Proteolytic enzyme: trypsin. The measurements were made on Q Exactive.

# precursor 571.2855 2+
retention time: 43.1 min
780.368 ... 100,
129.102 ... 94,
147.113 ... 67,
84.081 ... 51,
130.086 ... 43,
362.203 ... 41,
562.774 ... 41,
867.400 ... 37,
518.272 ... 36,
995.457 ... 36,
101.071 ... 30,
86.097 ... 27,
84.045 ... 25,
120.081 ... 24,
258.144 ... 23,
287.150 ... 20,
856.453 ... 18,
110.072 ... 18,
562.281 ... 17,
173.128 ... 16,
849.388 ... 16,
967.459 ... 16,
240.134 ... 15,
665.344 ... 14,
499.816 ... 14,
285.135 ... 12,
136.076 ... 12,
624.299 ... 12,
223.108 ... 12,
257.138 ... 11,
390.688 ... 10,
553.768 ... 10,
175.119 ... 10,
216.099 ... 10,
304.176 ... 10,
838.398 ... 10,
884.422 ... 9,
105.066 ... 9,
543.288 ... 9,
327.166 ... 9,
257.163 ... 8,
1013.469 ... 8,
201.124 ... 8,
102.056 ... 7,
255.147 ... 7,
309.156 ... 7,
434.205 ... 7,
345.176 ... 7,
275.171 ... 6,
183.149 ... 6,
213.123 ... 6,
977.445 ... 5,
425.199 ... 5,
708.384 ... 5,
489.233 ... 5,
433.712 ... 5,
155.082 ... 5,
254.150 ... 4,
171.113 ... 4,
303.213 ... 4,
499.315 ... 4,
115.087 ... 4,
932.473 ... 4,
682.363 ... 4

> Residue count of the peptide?
The peptide is 9 residues long.

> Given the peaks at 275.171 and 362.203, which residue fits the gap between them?
For a gap of 87.032, the match is serine (S), with residue mass 87.032.

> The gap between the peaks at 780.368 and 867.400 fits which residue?
A gap of 87.032 fits serine (S), residue mass 87.032.

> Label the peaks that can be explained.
{"147.113": "y1", "275.171": "y2", "362.203": "y3", "624.299": "y5", "838.398": "y7", "304.176": "b2", "518.272": "b4", "665.344": "b5", "780.368": "b6", "390.688": "b6(2+)", "867.400": "b7", "434.205": "b7(2+)", "995.457": "b8", "129.102": "y1-H2O", "130.086": "y1-NH3", "257.163": "y2-H2O", "258.144": "y2-NH3", "345.176": "y3-NH3", "287.150": "b2-NH3", "849.388": "b7-H2O", "425.199": "b7-H2O(2+)", "977.445": "b8-H2O", "489.233": "b8-H2O(2+)", "967.459": "a8", "562.281": "p-H2O(2+)", "562.774": "p-NH3(2+)", "216.099": "SQ internal", "84.045": "imm(Q-NH3)", "84.081": "imm(K-NH3)", "101.071": "imm(Q)", "120.081": "imm(F)"}

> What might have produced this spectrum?
FRVDFDSQK (firm, 99%)

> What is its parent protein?
Thioredoxin domain-containing protein (LMG27198_22290, A0A9W6GUD3, Methylocystis echinoides), residues 76 to 84; number of other genes with the same peptide: 1.

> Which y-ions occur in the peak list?
y1, y2, y3, y5 and y7.